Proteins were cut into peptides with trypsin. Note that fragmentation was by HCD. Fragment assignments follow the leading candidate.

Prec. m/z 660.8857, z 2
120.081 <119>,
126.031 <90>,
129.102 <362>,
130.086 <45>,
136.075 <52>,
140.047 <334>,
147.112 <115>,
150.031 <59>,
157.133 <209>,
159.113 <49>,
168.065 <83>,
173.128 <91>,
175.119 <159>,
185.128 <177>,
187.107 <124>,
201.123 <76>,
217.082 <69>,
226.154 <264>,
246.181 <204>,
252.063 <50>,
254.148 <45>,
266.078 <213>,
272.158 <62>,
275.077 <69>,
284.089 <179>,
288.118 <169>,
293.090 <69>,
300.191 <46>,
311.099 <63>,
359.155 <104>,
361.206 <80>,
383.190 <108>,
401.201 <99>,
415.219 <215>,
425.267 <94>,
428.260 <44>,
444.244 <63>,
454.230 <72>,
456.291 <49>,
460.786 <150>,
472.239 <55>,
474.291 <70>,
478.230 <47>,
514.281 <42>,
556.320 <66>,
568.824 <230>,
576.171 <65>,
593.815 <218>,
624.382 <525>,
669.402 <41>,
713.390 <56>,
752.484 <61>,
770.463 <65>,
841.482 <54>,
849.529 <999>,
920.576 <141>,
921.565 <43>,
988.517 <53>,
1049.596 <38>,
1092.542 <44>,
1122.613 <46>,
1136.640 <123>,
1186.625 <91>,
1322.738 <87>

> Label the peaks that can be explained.
y1 (175.119), y4 (456.291), y6 (624.382), y7 (752.484), y8 (849.529), y8++ (425.267), y9 (920.576), y9++ (460.786), y10 (1049.596), y11 (1136.640), y11++ (568.824), b2 (185.128), b3 (272.158), b4 (401.201), b5 (472.239), b3-H2O (254.148), b4-H2O (383.190), b5-H2O (454.230), a2 (157.133), a5 (444.244), int LS-CO (173.128), int LS (201.123), int SE (217.082), int PK (226.154), int SEA (288.118)

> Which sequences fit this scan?
ALSEAPKPAPIAR - 99%

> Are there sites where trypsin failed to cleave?
No missed cleavages.